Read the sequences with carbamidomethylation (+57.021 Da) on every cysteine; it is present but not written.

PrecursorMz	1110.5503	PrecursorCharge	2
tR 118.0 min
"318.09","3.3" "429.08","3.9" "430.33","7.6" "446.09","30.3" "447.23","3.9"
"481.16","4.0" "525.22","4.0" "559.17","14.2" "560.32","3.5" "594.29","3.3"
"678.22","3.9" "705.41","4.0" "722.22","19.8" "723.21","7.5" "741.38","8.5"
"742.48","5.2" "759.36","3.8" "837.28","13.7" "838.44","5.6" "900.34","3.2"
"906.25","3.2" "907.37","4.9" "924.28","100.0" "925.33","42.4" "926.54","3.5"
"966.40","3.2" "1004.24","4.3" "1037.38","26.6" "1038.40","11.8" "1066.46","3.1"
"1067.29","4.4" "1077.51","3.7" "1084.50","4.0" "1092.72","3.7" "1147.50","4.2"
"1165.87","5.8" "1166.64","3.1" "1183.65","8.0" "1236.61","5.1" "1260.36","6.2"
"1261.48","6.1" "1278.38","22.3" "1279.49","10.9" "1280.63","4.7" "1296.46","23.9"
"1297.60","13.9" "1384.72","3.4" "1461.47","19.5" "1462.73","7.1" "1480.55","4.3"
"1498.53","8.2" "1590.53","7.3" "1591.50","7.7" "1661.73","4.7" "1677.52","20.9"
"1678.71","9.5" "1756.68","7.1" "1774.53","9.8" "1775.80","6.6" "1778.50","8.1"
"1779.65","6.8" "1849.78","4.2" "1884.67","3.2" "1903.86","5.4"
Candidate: VIGTATSEN[Ammonia-loss]GAQAISDYLGANGK (prob. 75%)
Precursor neutral mass: 2219.086 Da
Ions assigned: 318.09 is y3, 446.09 is y5, 559.17 is y6, 722.22 is y7, 837.28 is y8, 924.28 is y9, 1037.38 is y10, 1236.61 is y12, 1461.47 is y15, 1590.53 is y16, 1677.52 is y17, 1778.50 is y18, 1849.78 is y19, 1004.24 is y21^2, 759.36 is b8, 1296.46 is b14, 1498.53 is b16, 1661.73 is b17, 1774.53 is b18, 429.08 is y5-NH3, 906.25 is y9-H2O, 525.22 is b6-H2O, 966.40 is b11-H2O, 1278.38 is b14-H2O, 1480.55 is b16-H2O, 1756.68 is b18-H2O, 1884.67 is b20-H2O, 447.23 is y5+i, 560.32 is y6+i, 723.21 is y7+i, 838.44 is y8+i, 925.33 is y9+i, 1038.40 is y10+i, 1297.60 is b14+i, 1591.50 is y16+i, 1678.71 is y17+i, 1779.65 is y18+i

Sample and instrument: Sample organism: Escherichia coli. Experimental condition: material: cells. Digestion was done with trypsin. These are CID spectra acquired on LTQ Orbitrap Elite. The fragment scans are low resolution (about ±0.5 m/z).